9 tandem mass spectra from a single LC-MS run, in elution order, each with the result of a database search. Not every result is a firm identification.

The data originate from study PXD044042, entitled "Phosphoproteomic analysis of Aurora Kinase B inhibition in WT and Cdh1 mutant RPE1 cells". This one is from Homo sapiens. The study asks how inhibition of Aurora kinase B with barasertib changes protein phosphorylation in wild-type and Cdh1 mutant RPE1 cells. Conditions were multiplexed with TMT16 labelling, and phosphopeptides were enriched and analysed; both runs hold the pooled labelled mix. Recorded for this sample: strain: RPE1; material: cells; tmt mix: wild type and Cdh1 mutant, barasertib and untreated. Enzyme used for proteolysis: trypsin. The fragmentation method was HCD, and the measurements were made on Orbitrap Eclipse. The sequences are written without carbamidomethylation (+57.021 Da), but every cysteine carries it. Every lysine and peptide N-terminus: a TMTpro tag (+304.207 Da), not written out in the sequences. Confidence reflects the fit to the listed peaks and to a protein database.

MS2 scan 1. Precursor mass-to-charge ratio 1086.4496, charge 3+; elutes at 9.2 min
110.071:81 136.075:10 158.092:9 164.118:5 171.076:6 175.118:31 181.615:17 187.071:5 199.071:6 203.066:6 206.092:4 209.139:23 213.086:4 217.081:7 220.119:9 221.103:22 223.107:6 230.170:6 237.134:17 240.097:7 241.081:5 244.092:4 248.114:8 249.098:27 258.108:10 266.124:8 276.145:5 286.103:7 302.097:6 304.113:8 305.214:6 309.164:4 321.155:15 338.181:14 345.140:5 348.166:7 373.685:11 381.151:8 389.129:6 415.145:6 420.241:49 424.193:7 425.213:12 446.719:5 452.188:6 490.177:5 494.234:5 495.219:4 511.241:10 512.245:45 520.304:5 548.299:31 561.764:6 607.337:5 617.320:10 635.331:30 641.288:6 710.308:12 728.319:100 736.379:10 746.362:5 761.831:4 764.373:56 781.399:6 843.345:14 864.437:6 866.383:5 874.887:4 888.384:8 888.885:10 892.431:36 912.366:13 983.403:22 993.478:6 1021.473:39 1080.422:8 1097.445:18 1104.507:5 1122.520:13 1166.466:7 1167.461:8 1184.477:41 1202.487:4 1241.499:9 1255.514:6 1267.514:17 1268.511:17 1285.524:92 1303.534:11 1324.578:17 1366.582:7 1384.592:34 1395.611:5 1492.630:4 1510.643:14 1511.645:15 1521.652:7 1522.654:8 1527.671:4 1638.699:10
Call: DQSEQETSDADQHVTSNAS(ph)DSESSYR
Certainty: 0.99
Could also be: nothing close
Mass error: +1.0 ppm
Precursor neutral mass: 3256.327 Da
Order not shown by the fragments: S8-D9, V14-S19
Peaks accounted for:
m/z 175.118: y1
m/z 338.181: y2
m/z 425.213: y3
m/z 512.245: y4
m/z 641.288: y5
m/z 728.319: y6
m/z 843.345: y7
m/z 420.241: b1
m/z 548.299: b2
m/z 635.331: b3
m/z 764.373: b4
m/z 892.431: b5
m/z 1021.473: b6
m/z 1122.520: b7
m/z 1324.578: b9
m/z 1395.611: b10
m/z 1510.643: b11
m/z 1638.699: b12
m/z 888.384: b13^2
m/z 158.092: y1-17
m/z 321.155: y2-17
m/z 494.234: y4-18
m/z 495.219: y4-17
m/z 248.114: y4-17^2
m/z 710.308: y6-18
m/z 912.366: y8-98
m/z 983.403: y9-98
m/z 1097.445: y10-98
m/z 1184.477: y11-98
m/z 1285.524: y12-98
m/z 1384.592: y13-98
m/z 1521.652: y14-98
m/z 617.320: b3-18
m/z 746.362: b4-18
m/z 1104.507: b7-18
m/z 1492.630: b11-18
m/z 520.304: a2
m/z 607.337: a3
m/z 736.379: a4
m/z 864.437: a5
m/z 993.478: a6
m/z 187.071: int. DA
m/z 199.071: int. SE-18
m/z 203.066: int. SD
m/z 209.139: int. HV-28
m/z 217.081: int. SE
m/z 237.134: int. HV
m/z 240.097: int. EQ-18
m/z 244.092: int. DQ
m/z 258.108: int. EQ
m/z 266.124: int. QH
m/z 286.103: int. TSD-18
m/z 302.097: int. DAD
m/z 304.113: int. TSD
m/z 345.140: int. QSE
m/z 381.151: int. DQH
m/z 389.129: int. SDAD
m/z 452.188: int. ADQH
m/z 110.071: imm H
m/z 136.075: imm Y
m/z 305.214: whole tag
m/z 888.885: b13^2+i
m/z 1511.645: b11+i
m/z 1522.654: y14-98+i

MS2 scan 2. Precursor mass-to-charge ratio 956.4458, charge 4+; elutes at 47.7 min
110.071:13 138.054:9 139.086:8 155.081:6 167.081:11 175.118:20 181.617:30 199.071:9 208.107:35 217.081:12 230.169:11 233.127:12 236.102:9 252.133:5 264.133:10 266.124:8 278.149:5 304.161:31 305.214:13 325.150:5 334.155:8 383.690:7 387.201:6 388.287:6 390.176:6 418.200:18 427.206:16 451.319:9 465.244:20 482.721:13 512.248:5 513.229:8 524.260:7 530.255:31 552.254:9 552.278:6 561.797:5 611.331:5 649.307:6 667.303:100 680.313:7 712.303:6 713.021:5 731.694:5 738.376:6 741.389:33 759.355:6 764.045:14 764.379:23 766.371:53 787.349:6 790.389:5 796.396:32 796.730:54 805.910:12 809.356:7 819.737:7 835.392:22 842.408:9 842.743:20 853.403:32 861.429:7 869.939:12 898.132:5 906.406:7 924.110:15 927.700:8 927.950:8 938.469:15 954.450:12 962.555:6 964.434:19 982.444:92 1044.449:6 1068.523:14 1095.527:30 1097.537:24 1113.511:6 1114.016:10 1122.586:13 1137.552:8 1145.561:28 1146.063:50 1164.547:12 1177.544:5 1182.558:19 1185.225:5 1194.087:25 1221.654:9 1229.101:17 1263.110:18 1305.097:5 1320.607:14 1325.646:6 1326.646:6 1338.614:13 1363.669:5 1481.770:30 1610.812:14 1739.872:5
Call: CSDVSELSSS(ph)PPGPYHQEPYVCKPEER
Certainty: 0.85
Could also be: CSDVSELSS(ph)SPPGPYHQEPYVCKPEER [0.10]
Positional isomers that this scan does not fully resolve.
Mass error: -0.6 ppm
Precursor neutral mass: 3821.754 Da
Order not shown by the fragments: S9-S10, P14-Y15, P19-Y20, P24-E25
Peaks accounted for, taking the likeliest candidate:
m/z 175.118: y1
m/z 304.161: y2
m/z 530.255: y4
m/z 962.555: y5
m/z 1122.586: y6
m/z 561.797: y6^2
m/z 1221.654: y7
m/z 611.331: y7^2
m/z 1481.770: y9
m/z 741.389: y9^2
m/z 1610.812: y10
m/z 805.910: y10^2
m/z 869.939: y11^2
m/z 938.469: y12^2
m/z 1068.523: y14^2
m/z 731.694: y15^3
m/z 1145.561: y16^2
m/z 764.045: y16^3
m/z 1194.087: y17^2
m/z 796.396: y17^3
m/z 465.244: b1
m/z 552.278: b2
m/z 667.303: b3
m/z 766.371: b4
m/z 853.403: b5
m/z 982.444: b6
m/z 1095.527: b7
m/z 1182.558: b8
m/z 512.248: y4-18
m/z 513.229: y4-17
m/z 861.429: y11-17^2
m/z 835.392: b5-18
m/z 964.434: b6-18
m/z 1164.547: b8-18
m/z 1338.614: b10-98
m/z 738.376: a4
m/z 954.450: a6
m/z 155.081: int. PG
m/z 199.071: int. SE-18
m/z 217.081: int. SE
m/z 252.133: int. PPG
m/z 266.124: int. HQ
m/z 552.254: int. PGPYH
m/z 649.307: int. PPGPYH
m/z 680.313: int. PGPYHQ
m/z 110.071: imm H
m/z 305.214: whole tag
m/z 764.379: y16^3+i
m/z 796.730: y17^3+i
m/z 1146.063: y16^2+i

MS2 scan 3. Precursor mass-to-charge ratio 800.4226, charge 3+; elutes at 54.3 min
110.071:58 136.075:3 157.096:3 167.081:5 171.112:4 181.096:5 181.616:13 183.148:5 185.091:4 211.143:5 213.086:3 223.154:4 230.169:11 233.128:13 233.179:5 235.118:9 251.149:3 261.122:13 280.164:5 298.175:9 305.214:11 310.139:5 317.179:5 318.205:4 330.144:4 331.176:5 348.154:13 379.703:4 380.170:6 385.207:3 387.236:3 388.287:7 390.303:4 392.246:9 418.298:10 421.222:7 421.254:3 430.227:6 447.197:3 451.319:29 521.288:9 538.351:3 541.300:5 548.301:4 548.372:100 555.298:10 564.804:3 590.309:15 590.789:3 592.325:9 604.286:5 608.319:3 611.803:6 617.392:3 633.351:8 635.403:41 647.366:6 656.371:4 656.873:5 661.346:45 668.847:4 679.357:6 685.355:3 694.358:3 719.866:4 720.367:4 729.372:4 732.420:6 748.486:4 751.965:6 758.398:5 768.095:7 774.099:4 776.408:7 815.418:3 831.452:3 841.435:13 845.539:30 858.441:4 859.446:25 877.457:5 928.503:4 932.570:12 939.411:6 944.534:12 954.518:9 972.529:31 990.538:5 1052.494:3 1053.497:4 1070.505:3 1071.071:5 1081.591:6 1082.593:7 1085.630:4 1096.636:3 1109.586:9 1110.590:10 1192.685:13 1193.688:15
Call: SES(ph)APTLHPYSPLSPK
Certainty: 0.75
Could also be: SESAPT(ph)LHPYSPLSPK [0.20]
Positional isomers that this scan does not fully resolve.
Precursor neutral mass: 2398.246 Da
Peaks accounted for, taking the likeliest candidate:
m/z 451.319: y1
m/z 548.372: y2
m/z 635.403: y3
m/z 318.205: y3^2
m/z 748.486: y4
m/z 845.539: y5
m/z 932.570: y6
m/z 1192.685: y8
m/z 392.246: b1
m/z 521.288: b2
m/z 1070.505: b7
m/z 604.286: b8^2
m/z 617.392: y3-18
m/z 656.371: y9-18^2
m/z 590.309: b3-98
m/z 661.346: b4-98
m/z 758.398: b5-98
m/z 859.446: b6-98
m/z 939.411: b6-18
m/z 972.529: b7-98
m/z 1052.494: b7-18
m/z 1109.586: b8-98
m/z 555.298: b8-98^2
m/z 685.355: b10-98^2
m/z 877.457: b14-98^2
m/z 157.096: int. SP-28
m/z 167.081: int. SP-18
m/z 183.148: int. PL-28
m/z 185.091: int. SP
m/z 211.143: int. PL
m/z 223.154: int. LH-28
m/z 233.128: int. PY-28
m/z 235.118: int. HP
m/z 251.149: int. LH
m/z 261.122: int. PY
m/z 280.164: int. SPL-18
m/z 298.175: int. SPL
m/z 330.144: int. PYS-18
m/z 348.154: int. PYS
m/z 385.207: int. SPLS
m/z 110.071: imm H
m/z 136.075: imm Y
m/z 305.214: whole tag
m/z 656.873: y9-18^2+i
m/z 1053.497: b7-18+i
m/z 1110.590: b8-98+i
m/z 1193.688: y8+i

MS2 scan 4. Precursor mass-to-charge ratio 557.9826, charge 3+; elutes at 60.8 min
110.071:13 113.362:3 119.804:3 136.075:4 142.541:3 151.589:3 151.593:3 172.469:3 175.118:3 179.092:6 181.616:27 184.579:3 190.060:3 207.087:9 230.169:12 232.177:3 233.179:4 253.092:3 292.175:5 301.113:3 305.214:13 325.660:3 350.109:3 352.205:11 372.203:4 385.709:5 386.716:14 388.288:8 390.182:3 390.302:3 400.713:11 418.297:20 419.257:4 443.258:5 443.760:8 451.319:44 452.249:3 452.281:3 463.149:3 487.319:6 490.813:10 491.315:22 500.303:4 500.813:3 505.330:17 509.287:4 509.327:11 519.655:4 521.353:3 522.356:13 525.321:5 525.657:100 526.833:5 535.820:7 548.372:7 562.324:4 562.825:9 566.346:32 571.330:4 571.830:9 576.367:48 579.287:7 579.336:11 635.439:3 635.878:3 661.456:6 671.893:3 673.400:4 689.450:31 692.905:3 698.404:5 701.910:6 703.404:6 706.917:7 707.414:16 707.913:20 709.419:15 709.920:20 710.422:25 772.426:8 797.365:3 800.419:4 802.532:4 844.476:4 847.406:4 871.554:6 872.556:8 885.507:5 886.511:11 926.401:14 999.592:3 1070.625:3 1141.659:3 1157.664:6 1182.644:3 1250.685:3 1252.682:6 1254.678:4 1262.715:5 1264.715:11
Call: LSALLS(ph)HDK
Certainty: 0.99
Could also be: nothing close
Mass error: +0.4 ppm
Precursor neutral mass: 1670.926 Da
Order not shown by the fragments: none
Peaks accounted for:
m/z 451.319: y1
m/z 566.346: y2
m/z 703.404: y3
m/z 352.205: y3^2
m/z 418.297: b1
m/z 505.330: b2
m/z 576.367: b3
m/z 689.450: b4
m/z 802.532: b5
m/z 772.426: y4-98
m/z 386.716: y4-98^2
m/z 885.507: y5-98
m/z 443.258: y5-98^2
m/z 487.319: b2-18
m/z 871.554: b6-98
m/z 562.324: b8-98^2
m/z 390.302: a1
m/z 548.372: a3
m/z 661.456: a4
m/z 525.321: precursor-98^3
m/z 110.071: imm H
m/z 305.214: whole tag

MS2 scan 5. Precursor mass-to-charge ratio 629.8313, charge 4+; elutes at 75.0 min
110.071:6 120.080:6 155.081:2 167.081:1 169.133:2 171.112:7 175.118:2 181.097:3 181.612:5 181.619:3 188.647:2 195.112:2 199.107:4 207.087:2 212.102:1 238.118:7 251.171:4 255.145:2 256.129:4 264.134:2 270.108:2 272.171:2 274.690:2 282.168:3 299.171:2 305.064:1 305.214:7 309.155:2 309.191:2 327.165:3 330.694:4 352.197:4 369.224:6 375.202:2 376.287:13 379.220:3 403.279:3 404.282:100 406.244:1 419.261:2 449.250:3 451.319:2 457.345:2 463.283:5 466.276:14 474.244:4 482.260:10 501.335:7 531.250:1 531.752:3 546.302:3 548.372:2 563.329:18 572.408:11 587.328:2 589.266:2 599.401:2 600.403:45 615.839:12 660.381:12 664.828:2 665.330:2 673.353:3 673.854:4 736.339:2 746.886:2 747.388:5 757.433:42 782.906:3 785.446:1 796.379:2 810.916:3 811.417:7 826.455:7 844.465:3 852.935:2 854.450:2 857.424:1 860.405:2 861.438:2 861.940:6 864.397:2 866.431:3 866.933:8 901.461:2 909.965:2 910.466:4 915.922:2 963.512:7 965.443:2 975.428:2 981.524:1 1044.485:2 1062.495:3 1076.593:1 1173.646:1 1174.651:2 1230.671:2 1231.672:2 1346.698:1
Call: VPVPTGAFDGPLHS(ph)PPPPPPR
Certainty: 0.99
Could also be: nothing close
Mass error: +0.5 ppm
Precursor neutral mass: 2515.296 Da
Order not shown by the fragments: P4-D9, G10-L12, H13-S14
Peaks accounted for:
m/z 175.118: y1
m/z 272.171: y2
m/z 369.224: y3
m/z 466.276: y4
m/z 563.329: y5
m/z 282.168: y5^2
m/z 660.381: y6
m/z 330.694: y6^2
m/z 757.433: y7
m/z 379.220: y7^2
m/z 531.250: y9^2
m/z 664.828: y12^2
m/z 404.282: b1
m/z 501.335: b2
m/z 600.403: b3
m/z 255.145: y2-17
m/z 352.197: y3-17
m/z 449.250: y4-17
m/z 546.302: y5-17
m/z 826.455: y8-98
m/z 963.512: y9-98
m/z 482.260: y9-98^2
m/z 1076.593: y10-98
m/z 1173.646: y11-98
m/z 587.328: y11-98^2
m/z 1230.671: y12-98
m/z 615.839: y12-98^2
m/z 673.353: y13-98^2
m/z 746.886: y14-98^2
m/z 810.916: y16-98^2
m/z 861.438: y17-98^2
m/z 909.965: y18-98^2
m/z 376.287: a1
m/z 572.408: a3
m/z 155.081: int. GP
m/z 171.112: int. PT-28
m/z 181.097: int. PT-18
m/z 195.112: int. PP
m/z 199.107: int. PT
m/z 238.118: int. PTG-18
m/z 256.129: int. PTG
m/z 270.108: int. DGP
m/z 305.064: int. HS(ph)
m/z 327.165: int. PTGA
m/z 110.071: imm H
m/z 120.080: imm F
m/z 305.214: whole tag
m/z 665.330: y12^2+i
m/z 673.854: y13-98^2+i
m/z 1174.651: y11-98+i
m/z 1231.672: y12-98+i

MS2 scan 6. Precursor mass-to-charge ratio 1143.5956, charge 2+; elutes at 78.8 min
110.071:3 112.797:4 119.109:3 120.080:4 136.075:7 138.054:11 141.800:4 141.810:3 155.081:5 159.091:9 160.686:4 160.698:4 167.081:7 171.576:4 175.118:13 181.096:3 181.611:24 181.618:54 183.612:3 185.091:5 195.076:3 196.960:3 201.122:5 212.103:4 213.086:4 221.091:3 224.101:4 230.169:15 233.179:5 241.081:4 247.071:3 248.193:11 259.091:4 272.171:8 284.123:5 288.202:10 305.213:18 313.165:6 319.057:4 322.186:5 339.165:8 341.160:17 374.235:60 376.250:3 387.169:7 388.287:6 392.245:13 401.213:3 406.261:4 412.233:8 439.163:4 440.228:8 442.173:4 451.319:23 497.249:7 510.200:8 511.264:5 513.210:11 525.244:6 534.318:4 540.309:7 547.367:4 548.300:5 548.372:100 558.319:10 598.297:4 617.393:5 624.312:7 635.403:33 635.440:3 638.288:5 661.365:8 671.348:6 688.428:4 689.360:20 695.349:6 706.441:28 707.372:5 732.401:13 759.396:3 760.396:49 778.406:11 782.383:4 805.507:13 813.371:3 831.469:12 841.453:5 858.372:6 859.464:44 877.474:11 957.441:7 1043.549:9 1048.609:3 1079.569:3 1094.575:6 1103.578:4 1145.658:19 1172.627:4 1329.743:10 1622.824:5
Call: SPS(ph)MAVPSPGWVASPK
Certainty: 0.98
Could also be: nothing close
Mass error: -0.4 ppm
Precursor neutral mass: 2285.177 Da
Order not shown by the fragments: P2-A5, P7-S8, G10-W11
Peaks accounted for:
m/z 451.319: y1
m/z 548.372: y2
m/z 635.403: y3
m/z 706.441: y4
m/z 805.507: y5
m/z 1048.609: y7
m/z 1145.658: y8
m/z 1329.743: y10
m/z 392.245: b1
m/z 858.372: b5
m/z 957.441: b6
m/z 617.393: y3-18
m/z 688.428: y4-18
m/z 558.319: b3-98
m/z 638.288: b3-18
m/z 689.360: b4-98
m/z 760.396: b5-98
m/z 859.464: b6-98
m/z 1043.549: b8-98
m/z 155.081: int. PG
m/z 167.081: int. PS-18
m/z 185.091: int. PS
m/z 339.165: int. PSPG
m/z 341.160: int. PGW
m/z 440.228: int. PGWV
m/z 511.264: int. PGWVA
m/z 525.244: int. PSPGW
m/z 598.297: int. PGWVAS
m/z 624.312: int. PSPGWV
m/z 159.091: imm W
m/z 305.213: whole tag

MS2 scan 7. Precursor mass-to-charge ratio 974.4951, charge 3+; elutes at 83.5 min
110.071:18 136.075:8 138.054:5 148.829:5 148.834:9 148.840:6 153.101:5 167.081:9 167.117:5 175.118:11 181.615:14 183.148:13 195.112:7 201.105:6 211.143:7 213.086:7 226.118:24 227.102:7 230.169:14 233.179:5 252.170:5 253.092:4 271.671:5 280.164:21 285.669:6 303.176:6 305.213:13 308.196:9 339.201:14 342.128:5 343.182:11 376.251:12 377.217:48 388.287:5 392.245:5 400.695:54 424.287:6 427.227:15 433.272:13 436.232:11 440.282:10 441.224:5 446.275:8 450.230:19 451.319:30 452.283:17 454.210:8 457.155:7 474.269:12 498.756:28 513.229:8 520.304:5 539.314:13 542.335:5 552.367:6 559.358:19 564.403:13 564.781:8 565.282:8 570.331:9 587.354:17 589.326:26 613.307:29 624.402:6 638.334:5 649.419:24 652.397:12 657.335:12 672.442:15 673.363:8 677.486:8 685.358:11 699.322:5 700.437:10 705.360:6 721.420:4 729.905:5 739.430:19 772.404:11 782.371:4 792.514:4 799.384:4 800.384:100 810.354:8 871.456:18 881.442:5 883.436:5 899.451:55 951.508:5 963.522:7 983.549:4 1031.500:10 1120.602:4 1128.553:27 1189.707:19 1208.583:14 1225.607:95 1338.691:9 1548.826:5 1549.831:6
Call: AGHDDVPPLS(ph)PLLPPMQNNQIQR
Certainty: 0.99
Could also be: nothing close
Mass error: +1.5 ppm
Precursor neutral mass: 2920.463 Da
Order not shown by the fragments: P8-S10, P11-L12, M16-Q17, N18-I21
Peaks accounted for:
m/z 175.118: y1
m/z 303.176: y2
m/z 772.404: y6
m/z 1031.500: y8
m/z 1128.553: y9
m/z 564.781: y9^2
m/z 1225.607: y10
m/z 613.307: y10^2
m/z 1338.691: y11
m/z 1548.826: y13
m/z 376.251: b1
m/z 433.272: b2
m/z 570.331: b3
m/z 285.669: b3^2
m/z 685.358: b4
m/z 343.182: b4^2
m/z 800.384: b5
m/z 400.695: b5^2
m/z 899.451: b6
m/z 450.230: b6^2
m/z 498.756: b7^2
m/z 883.436: y7-17
m/z 1208.583: y10-17
m/z 782.371: b5-18
m/z 881.442: b6-18
m/z 441.224: b6-18^2
m/z 638.334: b10-98^2
m/z 542.335: a3
m/z 871.456: a6
m/z 167.117: int. PP-28
m/z 183.148: int. PL-28
m/z 195.112: int. PP
m/z 211.143: int. PL
m/z 253.092: int. HD
m/z 308.196: int. PPL
m/z 454.210: int. PPMQ
m/z 110.071: imm H
m/z 305.213: whole tag
m/z 565.282: y9^2+i
m/z 1549.831: y13+i

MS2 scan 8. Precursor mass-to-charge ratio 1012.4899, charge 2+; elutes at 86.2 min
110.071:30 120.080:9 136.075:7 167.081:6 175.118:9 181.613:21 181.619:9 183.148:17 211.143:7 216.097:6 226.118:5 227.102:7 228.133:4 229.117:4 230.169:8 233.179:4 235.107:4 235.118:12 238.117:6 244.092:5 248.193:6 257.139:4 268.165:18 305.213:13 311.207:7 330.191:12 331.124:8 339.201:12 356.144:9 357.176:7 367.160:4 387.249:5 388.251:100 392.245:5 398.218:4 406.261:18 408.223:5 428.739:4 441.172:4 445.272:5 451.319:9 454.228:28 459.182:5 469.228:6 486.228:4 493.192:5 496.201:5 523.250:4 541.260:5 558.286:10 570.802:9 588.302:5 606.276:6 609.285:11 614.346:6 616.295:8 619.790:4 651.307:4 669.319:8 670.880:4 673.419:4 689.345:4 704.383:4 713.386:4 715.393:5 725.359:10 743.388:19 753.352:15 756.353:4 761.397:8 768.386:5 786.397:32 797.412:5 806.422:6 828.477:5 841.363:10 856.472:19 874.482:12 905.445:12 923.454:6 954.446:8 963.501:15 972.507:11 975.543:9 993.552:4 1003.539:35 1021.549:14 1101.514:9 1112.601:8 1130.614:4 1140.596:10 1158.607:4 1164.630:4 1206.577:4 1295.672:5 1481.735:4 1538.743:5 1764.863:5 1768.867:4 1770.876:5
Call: T(ph)PEELFHPLGADSQV
Certainty: 0.99
Could also be: nothing close
Mass error: +1.4 ppm
Precursor neutral mass: 2022.965 Da
Order not shown by the fragments: P2-E4, L9-V15
Peaks accounted for:
m/z 689.345: y7
m/z 786.397: y8
m/z 923.454: y9
m/z 1538.743: y14
m/z 486.228: b1
m/z 841.363: b4
m/z 954.446: b5
m/z 1101.514: b6
m/z 619.790: b7^2
m/z 228.133: y2-18
m/z 229.117: y2-17
m/z 768.386: y8-18
m/z 905.445: y9-18
m/z 614.346: b3-98
m/z 743.388: b4-98
m/z 856.472: b5-98
m/z 1003.539: b6-98
m/z 1140.596: b7-98
m/z 570.802: b7-98^2
m/z 704.383: b10-98^2
m/z 797.412: b12-98^2
m/z 963.501: precursor-98^2
m/z 244.092: int. GAD
m/z 268.165: int. PLG
m/z 331.124: int. DSQ
m/z 339.201: int. PLGA
m/z 356.144: int. PEE
m/z 357.176: int. LGAD
m/z 398.218: int. LFH
m/z 454.228: int. PLGAD
m/z 469.228: int. PEEL
m/z 541.260: int. PLGADS
m/z 616.295: int. PEELF
m/z 753.352: int. PEELFH
m/z 110.071: imm H
m/z 120.080: imm F
m/z 305.213: whole tag

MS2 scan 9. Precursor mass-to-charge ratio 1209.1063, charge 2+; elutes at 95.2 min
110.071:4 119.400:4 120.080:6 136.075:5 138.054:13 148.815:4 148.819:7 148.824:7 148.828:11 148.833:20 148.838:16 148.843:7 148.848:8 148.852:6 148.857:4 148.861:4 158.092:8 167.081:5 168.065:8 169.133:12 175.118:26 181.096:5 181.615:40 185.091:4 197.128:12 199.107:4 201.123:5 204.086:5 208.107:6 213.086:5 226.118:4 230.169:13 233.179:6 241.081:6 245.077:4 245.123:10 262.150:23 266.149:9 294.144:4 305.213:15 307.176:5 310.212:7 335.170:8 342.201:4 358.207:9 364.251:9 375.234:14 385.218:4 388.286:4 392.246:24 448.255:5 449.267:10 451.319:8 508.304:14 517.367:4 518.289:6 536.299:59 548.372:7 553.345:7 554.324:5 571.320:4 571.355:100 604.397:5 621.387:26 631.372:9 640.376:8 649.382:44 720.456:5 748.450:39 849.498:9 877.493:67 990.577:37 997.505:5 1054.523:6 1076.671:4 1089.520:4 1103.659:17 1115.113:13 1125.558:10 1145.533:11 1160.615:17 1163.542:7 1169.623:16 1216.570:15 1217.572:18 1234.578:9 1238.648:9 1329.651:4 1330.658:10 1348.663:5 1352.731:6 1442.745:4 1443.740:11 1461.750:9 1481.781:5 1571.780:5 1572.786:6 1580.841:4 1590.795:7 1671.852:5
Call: SGSIVELIAGGGSSCS(ph)PVLSR
Certainty: 0.95
Could also be: nothing close
Mass error: -0.6 ppm
Precursor neutral mass: 2416.198 Da
Order not shown by the fragments: A9-S16, P17-V18
Peaks accounted for:
m/z 175.118: y1
m/z 262.150: y2
m/z 375.234: y3
m/z 571.355: y5
m/z 392.246: b1
m/z 449.267: b2
m/z 536.299: b3
m/z 649.382: b4
m/z 748.450: b5
m/z 877.493: b6
m/z 990.577: b7
m/z 1103.659: b8
m/z 158.092: y1-17
m/z 245.123: y2-17
m/z 358.207: y3-17
m/z 553.345: y5-18
m/z 554.324: y5-17
m/z 640.376: y6-98
m/z 1145.533: y12-98
m/z 1216.570: y13-98
m/z 1329.651: y14-98
m/z 1442.745: y15-98
m/z 1571.780: y16-98
m/z 518.289: b3-18
m/z 631.372: b4-18
m/z 364.251: a1
m/z 508.304: a3
m/z 621.387: a4
m/z 720.456: a5
m/z 849.498: a6
m/z 169.133: int. PV-28
m/z 197.128: int. PV
m/z 201.123: int. SI
m/z 310.212: int. PVL
m/z 342.201: int. IVE
m/z 305.213: whole tag
m/z 1217.572: y13-98+i
m/z 1572.786: y16-98+i